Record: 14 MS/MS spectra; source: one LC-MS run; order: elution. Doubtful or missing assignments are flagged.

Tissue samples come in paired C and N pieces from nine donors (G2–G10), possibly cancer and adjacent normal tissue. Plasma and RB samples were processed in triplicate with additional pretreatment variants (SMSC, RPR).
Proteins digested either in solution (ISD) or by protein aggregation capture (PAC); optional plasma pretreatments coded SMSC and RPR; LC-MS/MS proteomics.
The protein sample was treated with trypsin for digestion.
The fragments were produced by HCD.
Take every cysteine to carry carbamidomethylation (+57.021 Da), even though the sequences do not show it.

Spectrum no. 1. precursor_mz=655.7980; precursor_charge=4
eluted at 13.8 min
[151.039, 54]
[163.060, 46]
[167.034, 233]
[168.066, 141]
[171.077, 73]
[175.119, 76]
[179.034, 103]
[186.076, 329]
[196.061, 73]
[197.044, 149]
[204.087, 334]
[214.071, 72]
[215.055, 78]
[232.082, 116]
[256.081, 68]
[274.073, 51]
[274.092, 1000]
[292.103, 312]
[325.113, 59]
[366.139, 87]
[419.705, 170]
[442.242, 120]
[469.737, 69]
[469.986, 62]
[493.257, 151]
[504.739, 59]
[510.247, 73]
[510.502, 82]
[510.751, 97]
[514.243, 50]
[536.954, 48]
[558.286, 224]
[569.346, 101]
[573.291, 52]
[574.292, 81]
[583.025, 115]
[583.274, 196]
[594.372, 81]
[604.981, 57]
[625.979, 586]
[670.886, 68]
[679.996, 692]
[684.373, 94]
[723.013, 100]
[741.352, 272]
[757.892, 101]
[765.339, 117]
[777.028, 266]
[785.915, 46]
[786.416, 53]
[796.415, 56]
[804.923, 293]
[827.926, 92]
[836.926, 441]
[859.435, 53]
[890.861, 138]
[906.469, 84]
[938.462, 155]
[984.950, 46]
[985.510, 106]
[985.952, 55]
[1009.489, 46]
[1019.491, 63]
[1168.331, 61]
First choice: unassigned
Neutral mass: 2619.163 Da

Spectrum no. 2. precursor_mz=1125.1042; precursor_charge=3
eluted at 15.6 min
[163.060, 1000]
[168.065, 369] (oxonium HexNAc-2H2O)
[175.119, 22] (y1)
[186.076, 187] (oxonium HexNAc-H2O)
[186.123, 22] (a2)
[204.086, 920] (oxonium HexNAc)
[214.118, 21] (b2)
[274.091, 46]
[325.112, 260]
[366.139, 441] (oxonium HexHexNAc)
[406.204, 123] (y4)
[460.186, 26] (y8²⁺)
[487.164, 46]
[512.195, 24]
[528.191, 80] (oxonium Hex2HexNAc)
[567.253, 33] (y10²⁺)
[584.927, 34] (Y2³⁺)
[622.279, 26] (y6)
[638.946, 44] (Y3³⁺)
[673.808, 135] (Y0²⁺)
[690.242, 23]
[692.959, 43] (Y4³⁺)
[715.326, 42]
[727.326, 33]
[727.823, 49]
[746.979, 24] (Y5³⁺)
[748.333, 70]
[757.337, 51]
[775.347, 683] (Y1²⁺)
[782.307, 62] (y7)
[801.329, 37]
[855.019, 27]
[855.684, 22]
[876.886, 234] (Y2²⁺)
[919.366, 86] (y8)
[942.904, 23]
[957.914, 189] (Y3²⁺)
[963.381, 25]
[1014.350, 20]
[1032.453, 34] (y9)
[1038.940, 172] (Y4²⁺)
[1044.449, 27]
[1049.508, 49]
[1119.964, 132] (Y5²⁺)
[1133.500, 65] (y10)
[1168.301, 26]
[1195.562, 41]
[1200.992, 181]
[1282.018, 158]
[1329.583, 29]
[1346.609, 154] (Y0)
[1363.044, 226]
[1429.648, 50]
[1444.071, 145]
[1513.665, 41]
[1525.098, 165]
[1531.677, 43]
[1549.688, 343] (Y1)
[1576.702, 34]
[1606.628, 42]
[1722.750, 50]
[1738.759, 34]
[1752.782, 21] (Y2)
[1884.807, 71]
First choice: NVTLHCTDGSSR, glycosylated (about 2027 Da of glycan, composition uncertain) (90%)
Neutral mass: 3372.291 Da

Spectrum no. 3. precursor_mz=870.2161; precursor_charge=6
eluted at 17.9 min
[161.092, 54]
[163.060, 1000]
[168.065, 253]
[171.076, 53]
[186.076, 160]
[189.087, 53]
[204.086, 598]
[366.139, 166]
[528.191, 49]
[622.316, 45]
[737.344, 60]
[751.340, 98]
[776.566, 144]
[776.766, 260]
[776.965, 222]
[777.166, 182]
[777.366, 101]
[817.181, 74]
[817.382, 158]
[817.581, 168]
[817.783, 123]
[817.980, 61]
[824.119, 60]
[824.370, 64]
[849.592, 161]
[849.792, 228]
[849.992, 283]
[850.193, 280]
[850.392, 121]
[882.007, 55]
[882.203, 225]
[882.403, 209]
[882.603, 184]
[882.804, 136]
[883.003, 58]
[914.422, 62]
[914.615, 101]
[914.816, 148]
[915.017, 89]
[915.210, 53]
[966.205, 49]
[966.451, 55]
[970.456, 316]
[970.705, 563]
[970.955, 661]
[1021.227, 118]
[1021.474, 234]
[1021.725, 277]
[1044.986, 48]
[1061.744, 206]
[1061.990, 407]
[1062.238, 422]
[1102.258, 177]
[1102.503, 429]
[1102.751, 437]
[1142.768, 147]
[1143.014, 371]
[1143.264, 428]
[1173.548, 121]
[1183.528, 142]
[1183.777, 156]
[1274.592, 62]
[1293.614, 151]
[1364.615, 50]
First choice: unidentified
Neutral mass: 5215.253 Da

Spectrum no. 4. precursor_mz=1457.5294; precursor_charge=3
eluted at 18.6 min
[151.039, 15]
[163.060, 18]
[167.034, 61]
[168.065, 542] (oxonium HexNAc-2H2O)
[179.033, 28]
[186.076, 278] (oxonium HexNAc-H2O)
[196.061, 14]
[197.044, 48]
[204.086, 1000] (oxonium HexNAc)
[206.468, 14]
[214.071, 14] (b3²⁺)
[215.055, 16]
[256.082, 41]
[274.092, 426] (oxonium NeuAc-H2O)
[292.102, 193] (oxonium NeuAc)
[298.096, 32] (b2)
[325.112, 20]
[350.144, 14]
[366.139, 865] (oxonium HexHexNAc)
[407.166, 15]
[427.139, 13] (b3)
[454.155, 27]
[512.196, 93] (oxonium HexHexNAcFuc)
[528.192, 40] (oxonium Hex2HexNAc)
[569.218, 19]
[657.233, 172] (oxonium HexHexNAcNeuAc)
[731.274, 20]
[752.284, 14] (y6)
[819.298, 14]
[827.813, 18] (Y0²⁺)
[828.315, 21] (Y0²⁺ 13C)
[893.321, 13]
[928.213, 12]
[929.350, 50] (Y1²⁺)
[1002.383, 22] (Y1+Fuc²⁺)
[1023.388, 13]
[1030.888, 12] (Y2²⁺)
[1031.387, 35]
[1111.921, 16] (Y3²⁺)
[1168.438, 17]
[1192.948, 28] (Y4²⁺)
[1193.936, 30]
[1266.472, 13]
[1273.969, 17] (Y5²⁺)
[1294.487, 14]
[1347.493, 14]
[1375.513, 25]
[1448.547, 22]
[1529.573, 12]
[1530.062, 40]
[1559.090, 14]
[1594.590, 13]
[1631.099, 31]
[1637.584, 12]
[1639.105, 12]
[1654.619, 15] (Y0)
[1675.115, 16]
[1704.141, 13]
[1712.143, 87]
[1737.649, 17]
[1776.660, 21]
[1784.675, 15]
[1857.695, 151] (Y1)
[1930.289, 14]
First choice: CHEGN(HexNAc5Hex6Fuc1NeuAc2)GTFECGACR (90%)
Calculated mass: 4369.5708 Da
Neutral mass: 4369.566 Da

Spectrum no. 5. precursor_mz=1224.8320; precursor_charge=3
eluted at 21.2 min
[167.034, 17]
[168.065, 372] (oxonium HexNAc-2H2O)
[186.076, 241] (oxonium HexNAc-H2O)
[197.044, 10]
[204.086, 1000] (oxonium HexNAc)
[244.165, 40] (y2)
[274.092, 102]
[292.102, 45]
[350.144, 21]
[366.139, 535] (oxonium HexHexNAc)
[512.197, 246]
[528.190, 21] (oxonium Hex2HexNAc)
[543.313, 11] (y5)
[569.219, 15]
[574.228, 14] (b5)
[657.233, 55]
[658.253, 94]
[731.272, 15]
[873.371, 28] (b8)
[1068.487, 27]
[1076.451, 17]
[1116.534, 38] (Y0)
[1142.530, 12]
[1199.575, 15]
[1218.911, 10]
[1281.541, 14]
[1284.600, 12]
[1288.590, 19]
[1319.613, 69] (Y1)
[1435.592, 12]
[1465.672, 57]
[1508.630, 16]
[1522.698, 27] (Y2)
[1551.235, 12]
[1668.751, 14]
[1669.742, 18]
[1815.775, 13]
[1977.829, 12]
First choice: NECGILADPK carrying about 2556 Da of N-glycan of unsettled composition (90%)
Neutral mass: 3671.474 Da

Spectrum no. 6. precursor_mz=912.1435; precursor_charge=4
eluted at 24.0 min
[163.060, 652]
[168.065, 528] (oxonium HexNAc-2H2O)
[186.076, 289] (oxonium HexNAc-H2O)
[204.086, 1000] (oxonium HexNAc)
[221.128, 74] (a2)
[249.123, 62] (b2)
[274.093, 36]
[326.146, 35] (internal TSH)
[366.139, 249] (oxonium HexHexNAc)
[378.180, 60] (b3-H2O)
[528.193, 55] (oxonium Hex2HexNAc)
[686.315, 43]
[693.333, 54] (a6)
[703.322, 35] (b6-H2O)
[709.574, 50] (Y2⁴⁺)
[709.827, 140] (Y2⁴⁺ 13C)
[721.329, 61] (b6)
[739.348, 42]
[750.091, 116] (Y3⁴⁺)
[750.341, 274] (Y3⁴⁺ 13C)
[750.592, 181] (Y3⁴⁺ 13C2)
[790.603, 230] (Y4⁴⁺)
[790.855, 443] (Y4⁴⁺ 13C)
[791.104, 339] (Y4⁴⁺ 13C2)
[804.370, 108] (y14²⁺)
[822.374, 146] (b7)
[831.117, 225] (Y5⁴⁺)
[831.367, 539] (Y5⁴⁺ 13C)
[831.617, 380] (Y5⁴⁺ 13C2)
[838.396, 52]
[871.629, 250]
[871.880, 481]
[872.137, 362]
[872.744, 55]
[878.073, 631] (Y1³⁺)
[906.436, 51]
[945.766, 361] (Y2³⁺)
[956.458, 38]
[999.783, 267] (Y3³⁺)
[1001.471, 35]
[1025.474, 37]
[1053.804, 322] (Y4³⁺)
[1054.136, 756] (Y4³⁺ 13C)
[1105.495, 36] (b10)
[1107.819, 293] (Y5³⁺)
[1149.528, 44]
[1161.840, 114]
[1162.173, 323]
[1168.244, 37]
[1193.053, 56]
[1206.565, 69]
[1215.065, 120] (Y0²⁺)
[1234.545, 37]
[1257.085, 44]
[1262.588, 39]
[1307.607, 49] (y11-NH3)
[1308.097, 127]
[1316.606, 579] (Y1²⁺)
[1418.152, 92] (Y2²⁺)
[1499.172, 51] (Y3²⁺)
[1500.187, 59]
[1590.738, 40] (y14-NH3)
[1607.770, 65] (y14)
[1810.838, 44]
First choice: FTFTSHTPGEHQICLHSN(HexNAc2Hex5)STK (90%)
Calculated mass: 3644.5459 Da
Neutral mass: 3644.545 Da

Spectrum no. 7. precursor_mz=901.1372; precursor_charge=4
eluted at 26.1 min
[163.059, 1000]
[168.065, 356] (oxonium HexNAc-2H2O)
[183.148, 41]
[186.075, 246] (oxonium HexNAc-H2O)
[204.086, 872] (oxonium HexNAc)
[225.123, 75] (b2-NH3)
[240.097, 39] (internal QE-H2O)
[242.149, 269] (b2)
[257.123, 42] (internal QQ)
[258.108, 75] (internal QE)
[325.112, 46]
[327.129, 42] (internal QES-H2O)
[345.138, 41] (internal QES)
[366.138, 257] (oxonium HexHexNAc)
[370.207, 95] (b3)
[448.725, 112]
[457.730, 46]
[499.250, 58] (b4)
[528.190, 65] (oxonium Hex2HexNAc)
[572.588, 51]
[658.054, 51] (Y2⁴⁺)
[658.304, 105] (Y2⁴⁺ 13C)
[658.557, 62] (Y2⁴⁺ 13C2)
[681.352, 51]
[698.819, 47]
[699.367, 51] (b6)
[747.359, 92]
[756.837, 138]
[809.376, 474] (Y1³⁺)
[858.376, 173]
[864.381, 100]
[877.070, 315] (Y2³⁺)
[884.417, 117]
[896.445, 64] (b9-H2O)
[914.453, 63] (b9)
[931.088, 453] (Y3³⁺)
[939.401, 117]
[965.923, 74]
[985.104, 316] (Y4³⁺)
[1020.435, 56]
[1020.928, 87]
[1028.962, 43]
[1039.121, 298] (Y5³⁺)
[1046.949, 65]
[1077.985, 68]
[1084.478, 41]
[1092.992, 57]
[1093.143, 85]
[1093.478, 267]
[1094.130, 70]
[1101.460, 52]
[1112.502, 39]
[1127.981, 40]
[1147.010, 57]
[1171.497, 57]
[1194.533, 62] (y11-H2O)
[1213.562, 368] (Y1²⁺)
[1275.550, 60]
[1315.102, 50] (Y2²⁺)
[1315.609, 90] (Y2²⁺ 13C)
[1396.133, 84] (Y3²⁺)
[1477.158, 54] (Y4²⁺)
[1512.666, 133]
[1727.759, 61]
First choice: IQQESLGSAPLMGDDHPN(HexNAc2Hex6)ASR (90%)
Calculated mass: 3600.5143 Da
Neutral mass: 3600.520 Da

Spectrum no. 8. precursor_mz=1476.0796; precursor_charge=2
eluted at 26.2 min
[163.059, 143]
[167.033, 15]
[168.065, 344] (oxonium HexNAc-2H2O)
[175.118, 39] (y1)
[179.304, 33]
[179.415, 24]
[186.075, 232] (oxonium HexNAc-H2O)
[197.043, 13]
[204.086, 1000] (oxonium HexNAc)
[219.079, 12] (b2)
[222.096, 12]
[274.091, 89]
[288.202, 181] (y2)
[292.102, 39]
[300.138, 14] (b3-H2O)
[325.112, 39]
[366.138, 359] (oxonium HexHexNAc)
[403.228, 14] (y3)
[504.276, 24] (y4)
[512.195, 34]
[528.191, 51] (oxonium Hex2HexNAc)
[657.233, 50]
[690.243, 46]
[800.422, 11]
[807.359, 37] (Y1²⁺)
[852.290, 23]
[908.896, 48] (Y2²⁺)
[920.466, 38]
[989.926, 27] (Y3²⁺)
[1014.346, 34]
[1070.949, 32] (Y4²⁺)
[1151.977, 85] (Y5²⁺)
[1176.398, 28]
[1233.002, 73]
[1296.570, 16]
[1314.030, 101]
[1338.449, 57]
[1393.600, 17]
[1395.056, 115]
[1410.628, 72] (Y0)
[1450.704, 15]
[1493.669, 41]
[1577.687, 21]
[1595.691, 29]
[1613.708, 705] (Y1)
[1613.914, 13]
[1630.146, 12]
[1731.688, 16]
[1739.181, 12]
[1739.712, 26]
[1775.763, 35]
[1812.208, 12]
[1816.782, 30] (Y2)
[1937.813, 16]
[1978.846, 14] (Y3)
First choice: MSVCTDNVTDLR plus an N-glycan near 1541 Da; its composition is open (90%)
Neutral mass: 2950.145 Da

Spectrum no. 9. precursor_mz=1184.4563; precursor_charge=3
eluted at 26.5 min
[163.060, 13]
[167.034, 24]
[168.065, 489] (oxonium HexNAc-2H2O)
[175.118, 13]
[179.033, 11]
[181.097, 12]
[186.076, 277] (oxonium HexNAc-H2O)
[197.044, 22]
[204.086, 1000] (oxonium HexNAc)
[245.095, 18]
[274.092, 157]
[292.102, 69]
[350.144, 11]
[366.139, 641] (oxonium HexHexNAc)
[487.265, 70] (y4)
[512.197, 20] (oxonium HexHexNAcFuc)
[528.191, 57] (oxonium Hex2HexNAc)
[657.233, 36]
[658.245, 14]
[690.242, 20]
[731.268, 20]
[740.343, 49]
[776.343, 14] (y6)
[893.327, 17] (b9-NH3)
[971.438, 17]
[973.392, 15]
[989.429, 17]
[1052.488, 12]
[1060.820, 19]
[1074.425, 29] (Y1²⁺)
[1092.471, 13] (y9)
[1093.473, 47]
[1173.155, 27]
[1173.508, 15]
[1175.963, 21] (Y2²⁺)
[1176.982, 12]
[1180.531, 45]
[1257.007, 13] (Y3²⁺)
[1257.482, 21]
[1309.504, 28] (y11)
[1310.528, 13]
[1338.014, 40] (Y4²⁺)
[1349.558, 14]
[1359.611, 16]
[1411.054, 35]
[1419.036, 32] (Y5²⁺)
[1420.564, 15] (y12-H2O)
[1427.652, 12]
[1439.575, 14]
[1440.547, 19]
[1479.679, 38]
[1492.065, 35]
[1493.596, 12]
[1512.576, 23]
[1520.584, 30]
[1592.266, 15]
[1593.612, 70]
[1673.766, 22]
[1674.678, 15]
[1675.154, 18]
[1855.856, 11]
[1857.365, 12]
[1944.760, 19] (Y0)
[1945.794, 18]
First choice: GNFSTEGCGCVCEPGWK carrying about 1607 Da of N-glycan of unsettled composition (90%)
Neutral mass: 3550.347 Da

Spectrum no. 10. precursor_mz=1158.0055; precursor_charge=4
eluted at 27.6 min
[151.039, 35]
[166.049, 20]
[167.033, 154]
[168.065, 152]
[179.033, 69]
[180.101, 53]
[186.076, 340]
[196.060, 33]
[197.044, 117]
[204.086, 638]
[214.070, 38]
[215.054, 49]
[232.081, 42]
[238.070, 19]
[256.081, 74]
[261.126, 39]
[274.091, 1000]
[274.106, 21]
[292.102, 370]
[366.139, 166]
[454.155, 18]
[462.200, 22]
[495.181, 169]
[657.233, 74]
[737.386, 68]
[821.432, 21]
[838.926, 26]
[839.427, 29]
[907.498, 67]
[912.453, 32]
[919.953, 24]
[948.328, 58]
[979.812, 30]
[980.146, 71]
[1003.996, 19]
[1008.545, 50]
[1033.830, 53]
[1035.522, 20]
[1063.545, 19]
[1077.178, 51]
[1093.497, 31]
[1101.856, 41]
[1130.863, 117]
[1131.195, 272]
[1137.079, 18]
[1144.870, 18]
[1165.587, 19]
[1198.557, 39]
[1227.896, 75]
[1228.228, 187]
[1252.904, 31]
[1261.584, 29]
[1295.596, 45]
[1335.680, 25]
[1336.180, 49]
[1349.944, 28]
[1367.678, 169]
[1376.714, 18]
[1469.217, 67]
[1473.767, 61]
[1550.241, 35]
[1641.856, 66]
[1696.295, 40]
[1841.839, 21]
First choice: not identified
Neutral mass: 4627.993 Da

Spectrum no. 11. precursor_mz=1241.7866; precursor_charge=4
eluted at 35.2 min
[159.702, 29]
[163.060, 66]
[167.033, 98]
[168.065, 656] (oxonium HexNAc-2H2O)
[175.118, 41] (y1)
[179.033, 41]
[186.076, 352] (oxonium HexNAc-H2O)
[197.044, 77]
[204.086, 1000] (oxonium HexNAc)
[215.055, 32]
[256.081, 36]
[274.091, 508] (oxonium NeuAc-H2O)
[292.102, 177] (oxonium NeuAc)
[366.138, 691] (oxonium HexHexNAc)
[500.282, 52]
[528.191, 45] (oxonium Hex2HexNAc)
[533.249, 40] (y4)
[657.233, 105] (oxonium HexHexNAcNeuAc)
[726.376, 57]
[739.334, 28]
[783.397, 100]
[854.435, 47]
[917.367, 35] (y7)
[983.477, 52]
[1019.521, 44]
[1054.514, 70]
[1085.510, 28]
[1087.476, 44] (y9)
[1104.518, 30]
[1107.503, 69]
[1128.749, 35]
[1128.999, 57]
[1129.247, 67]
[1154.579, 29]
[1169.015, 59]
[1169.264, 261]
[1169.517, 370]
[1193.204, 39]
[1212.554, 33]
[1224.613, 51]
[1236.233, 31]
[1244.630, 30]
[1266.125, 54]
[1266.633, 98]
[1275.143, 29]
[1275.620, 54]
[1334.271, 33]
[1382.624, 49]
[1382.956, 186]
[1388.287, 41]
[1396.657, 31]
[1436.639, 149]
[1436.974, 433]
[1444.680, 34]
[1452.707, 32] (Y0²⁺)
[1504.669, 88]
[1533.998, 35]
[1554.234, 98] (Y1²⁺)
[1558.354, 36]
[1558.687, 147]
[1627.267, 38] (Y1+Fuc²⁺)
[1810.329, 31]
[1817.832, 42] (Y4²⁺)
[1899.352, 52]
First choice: IQGEEIVFHDLN(HexNAc4Hex5Fuc1NeuAc1)LTAHGISHCPTCR (90%)
Calculated mass: 4963.1156 Da
Neutral mass: 4963.117 Da

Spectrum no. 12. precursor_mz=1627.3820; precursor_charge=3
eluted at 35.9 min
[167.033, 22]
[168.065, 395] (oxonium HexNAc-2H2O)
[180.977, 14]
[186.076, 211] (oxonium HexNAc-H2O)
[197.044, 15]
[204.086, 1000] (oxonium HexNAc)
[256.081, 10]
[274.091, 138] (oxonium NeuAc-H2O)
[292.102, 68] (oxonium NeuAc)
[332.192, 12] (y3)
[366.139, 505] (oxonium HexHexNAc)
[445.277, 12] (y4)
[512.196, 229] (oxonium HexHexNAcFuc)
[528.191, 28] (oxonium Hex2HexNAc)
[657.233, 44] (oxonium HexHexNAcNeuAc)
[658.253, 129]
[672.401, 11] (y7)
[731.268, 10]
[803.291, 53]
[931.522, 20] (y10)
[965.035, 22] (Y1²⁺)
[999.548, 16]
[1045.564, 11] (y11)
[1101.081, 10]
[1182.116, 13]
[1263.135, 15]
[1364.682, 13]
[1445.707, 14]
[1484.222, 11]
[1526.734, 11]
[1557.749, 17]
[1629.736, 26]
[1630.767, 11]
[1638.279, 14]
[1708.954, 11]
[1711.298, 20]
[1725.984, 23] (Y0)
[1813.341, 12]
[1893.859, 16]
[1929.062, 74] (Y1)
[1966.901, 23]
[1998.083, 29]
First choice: GLNIALVNGTTGAVLGQK carrying about 3153 Da of N-glycan of unsettled composition, taking the precursor as the M+1 isotope peak (90%)
Neutral mass: 4879.124 Da

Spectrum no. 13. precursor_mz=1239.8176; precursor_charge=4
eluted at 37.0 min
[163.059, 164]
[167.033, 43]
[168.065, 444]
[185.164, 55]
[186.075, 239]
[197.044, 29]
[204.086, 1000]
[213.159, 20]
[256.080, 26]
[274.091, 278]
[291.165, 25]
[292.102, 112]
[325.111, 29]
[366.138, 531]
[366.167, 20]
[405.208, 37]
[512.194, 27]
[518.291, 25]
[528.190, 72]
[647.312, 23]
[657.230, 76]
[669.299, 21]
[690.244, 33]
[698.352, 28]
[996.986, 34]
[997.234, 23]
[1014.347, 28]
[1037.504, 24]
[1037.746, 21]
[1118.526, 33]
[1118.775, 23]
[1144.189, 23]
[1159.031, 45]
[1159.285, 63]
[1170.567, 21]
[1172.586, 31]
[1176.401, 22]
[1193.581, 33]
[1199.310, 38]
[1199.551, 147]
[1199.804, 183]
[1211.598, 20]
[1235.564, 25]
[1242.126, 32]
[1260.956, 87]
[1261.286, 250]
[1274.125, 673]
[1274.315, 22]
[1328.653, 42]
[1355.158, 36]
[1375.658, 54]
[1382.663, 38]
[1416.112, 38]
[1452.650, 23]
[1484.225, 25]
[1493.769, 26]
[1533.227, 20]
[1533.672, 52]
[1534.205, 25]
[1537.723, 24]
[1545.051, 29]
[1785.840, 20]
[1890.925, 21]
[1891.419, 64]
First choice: unassigned
Neutral mass: 4955.241 Da

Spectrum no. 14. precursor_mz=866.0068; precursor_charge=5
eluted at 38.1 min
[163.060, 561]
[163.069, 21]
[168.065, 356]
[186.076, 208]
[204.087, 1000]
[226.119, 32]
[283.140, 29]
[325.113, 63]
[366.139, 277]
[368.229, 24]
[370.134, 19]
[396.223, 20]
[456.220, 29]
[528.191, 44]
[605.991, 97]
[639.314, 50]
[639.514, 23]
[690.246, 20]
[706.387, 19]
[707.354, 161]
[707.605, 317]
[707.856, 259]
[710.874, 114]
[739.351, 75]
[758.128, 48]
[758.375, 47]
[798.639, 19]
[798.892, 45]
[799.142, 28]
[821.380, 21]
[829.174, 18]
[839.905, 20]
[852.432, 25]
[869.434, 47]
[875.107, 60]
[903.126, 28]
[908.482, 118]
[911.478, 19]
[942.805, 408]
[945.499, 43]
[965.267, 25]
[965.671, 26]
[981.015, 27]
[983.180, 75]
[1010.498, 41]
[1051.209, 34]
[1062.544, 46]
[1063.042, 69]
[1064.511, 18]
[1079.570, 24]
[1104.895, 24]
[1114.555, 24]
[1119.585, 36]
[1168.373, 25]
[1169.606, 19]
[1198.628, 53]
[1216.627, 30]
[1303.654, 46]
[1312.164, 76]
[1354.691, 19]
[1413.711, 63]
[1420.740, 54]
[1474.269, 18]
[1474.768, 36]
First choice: not identified
Neutral mass: 4324.998 Da